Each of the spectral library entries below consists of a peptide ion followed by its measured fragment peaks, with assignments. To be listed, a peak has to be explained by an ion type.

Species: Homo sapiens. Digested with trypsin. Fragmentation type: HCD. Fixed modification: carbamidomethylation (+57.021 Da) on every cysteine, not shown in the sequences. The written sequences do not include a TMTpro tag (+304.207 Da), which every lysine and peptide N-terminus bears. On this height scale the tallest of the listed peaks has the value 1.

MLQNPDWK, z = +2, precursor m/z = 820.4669
305.215 0.89 [intact tag]
408.261 0.27 [a1]
436.257 0.94 [b1]
451.321 0.63 [y1]
549.340 0.54 [b2]
637.400 0.91 [y2]
677.399 0.62 [b3]
763.448 0.19 [a4]
791.444 0.77 [b4]
849.480 1.00 [y4]
963.520 0.25 [y5]
1003.521 0.44 [b6]
Chance of being right: 0.90

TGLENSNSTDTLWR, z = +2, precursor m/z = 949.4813
158.092 0.09 [y1-17]
159.091 0.18 [immonium W]
175.119 0.54 [y1]
305.215 0.24 [intact tag]
344.172 0.20 [y2-17]
361.197 0.11 [y2]
406.262 0.22 [b1]
463.286 0.13 [b2]
548.374 0.12 [a3]
575.329 1.00 [y4]
705.413 0.20 [b4]
791.399 0.10 [y6]
819.453 0.14 [b5]
940.480 0.10 [prec-18(2+)]
940.974 0.14 [prec-17(2+)]
1176.528 0.08 [y10-17]
1193.557 0.21 [y10]
1322.593 0.11 [y11]
1492.701 0.20 [y13]
Chance of being right: 0.99

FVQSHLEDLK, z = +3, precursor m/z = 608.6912
110.071 1.00 [immonium H]
120.081 0.06 [immonium F]
197.103 0.08 [SH-28 internal]
223.155 0.04 [HL-28 internal]
225.098 0.05 [SH internal]
251.150 0.05 [HL internal]
305.215 0.06 [intact tag]
443.249 0.11 [b5-18(2+)]
451.322 0.25 [y1]
452.254 0.14 [b5(2+)]
452.286 0.18 [b1]
508.797 0.04 [b6(2+)]
551.351 0.22 [b2]
564.404 0.20 [y2]
573.320 0.04 [b7(2+)]
630.831 0.16 [b8(2+)]
679.414 0.38 [b3]
738.448 0.04 [a4]
748.431 0.15 [b4-18]
766.443 0.44 [b4]
790.463 0.04 [y4-18]
808.473 0.27 [y4]
903.503 0.05 [b5]
921.559 0.14 [y5]
1058.619 0.05 [y6]
1059.620 0.05 [y6 M+1]
1060.625 0.05 [y6 M+2]
1061.623 0.06 [y6 M+3]
Chance of being right: 0.99

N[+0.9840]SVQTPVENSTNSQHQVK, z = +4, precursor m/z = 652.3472
110.071 0.27 [immonium H]
169.133 0.71 [PV-28 internal]
197.128 0.28 [PV internal]
305.216 0.27 [intact tag]
326.172 0.17 [PVE internal]
420.242 0.39 [b1]
451.322 0.84 [y1]
489.265 0.30 [b2-18]
507.275 0.99 [b2]
550.389 0.46 [y2]
578.348 0.25 [a3]
606.344 1.00 [b3]
666.865 0.17 [y9(2+)]
678.448 0.41 [y3]
723.883 0.21 [y10(2+)]
734.402 0.90 [b4]
788.406 0.52 [y11(2+)]
815.509 0.36 [y4]
817.440 0.28 [b5-18]
835.450 0.40 [b5]
837.938 0.22 [y12(2+)]
886.467 0.37 [y13(2+)]
1144.650 0.41 [y7]
Chance of being right: 0.99